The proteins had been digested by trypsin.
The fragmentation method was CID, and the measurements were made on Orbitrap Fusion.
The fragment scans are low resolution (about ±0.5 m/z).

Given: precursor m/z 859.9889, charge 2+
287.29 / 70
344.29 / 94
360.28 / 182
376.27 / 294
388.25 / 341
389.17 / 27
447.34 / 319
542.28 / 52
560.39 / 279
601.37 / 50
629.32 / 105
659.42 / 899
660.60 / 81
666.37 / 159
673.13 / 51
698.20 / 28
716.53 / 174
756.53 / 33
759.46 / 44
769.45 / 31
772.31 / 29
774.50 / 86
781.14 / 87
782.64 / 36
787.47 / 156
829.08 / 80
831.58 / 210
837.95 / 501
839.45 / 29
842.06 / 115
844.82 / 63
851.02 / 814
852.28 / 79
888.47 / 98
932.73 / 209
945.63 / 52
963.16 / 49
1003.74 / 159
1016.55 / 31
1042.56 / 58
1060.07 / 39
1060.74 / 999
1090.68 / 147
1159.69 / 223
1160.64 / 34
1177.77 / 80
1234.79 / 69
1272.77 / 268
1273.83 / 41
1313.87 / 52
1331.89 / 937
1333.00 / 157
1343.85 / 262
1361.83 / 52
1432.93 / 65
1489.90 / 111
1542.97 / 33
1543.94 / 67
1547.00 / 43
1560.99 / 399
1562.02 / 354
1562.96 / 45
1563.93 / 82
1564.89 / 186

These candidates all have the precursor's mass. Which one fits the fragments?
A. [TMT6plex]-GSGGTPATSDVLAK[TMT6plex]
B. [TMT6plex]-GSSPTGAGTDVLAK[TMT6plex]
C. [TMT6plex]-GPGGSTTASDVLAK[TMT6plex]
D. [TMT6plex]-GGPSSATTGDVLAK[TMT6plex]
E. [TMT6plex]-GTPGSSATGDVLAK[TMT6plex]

[TMT6plex]-GTPGSSATGDVLAK[TMT6plex], labeled E. A count of matched b and y ions gives 14 for A, 18 for B, 15 for C, 18 for D and 26 for E.

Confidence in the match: 99%
What each peak is:
b_1	287.29
a_2	360.28
y_1	376.27
b_2	388.25
b_2 13C	389.17
y_2	447.34
b_4	542.28
y_3	560.39
a_5	601.37
b_5	629.32
y_4	659.42
y_4 13C	660.60
y_12^2	666.37
b_6	716.53
y_5-18	756.53
a_7	759.46
b_7-18	769.45
y_5	774.50
b_7	787.47
y_6	831.58
precursor-18^2	851.02
b_8	888.47
y_7	932.73
b_9	945.63
y_8	1003.74
b_10-18	1042.56
b_10	1060.74
y_9	1090.68
b_11	1159.69
y_10	1177.77
y_11	1234.79
b_12	1272.77
b_12 13C	1273.83
y_12-18	1313.87
y_12	1331.89
y_12 13C	1333.00
b_13	1343.85
y_13	1432.93